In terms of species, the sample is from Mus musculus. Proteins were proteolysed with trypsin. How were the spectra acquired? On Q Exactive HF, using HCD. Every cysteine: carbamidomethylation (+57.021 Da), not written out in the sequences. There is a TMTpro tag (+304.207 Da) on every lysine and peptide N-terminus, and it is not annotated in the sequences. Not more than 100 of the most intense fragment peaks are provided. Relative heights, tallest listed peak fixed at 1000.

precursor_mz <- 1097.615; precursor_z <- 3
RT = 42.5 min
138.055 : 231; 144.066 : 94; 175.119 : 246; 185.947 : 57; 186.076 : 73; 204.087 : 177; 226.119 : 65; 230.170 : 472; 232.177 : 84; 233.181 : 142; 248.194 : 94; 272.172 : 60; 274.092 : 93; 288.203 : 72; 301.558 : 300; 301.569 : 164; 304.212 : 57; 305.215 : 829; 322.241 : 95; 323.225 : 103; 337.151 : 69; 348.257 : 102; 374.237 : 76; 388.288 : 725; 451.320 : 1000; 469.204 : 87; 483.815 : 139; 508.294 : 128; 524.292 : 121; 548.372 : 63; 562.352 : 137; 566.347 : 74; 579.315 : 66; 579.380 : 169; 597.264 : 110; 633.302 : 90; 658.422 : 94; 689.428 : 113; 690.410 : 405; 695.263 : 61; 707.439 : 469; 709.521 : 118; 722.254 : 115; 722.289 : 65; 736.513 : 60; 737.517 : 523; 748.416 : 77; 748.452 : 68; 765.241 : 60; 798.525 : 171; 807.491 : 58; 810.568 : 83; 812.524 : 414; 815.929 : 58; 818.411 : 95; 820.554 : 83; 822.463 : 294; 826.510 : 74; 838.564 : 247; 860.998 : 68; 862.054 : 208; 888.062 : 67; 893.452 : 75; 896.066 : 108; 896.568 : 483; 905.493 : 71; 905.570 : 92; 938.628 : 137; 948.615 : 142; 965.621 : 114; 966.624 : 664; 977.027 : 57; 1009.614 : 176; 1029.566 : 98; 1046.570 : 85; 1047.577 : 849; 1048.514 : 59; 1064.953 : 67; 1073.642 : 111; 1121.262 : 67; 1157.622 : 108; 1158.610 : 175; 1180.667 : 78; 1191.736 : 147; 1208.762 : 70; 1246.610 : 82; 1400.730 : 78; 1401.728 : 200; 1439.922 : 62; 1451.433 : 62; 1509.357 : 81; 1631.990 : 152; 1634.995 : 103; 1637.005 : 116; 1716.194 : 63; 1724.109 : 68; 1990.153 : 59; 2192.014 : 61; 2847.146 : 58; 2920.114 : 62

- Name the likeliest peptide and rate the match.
  KTQPQKVS(ph)PEQPQDQQK, near certain

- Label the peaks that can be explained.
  [(451.32, "y1"), (579.38, "y2"), (707.44, "y3"), (822.46, "y4"), (1047.58, "y6"), (524.29, "y6++"), (1401.73, "y9"), (737.52, "b1"), (838.56, "b2"), (966.62, "b3"), (483.82, "b3++"), (1191.74, "b5"), (812.52, "b6++"), (862.05, "b7++"), (562.35, "y2-NH3"), (689.43, "y3-H2O"), (690.41, "y3-NH3"), (1029.57, "y6-H2O"), (1157.62, "y7-H2O"), (1158.61, "y7-NH3"), (579.32, "y7-H2O++"), (820.55, "b2-H2O"), (948.62, "b3-H2O"), (896.57, "b8-H3PO4++"), (1009.61, "b10-H3PO4++"), (1073.64, "b11-H3PO4++"), (709.52, "a1"), (810.57, "a2"), (938.63, "a3"), (1064.95, "p-H3PO4+++"), (226.12, "internal QP"), (469.20, "internal QPQD"), (597.26, "internal PQDQQ"), (658.42, "internal PQK"), (305.22, "cleaved tag")]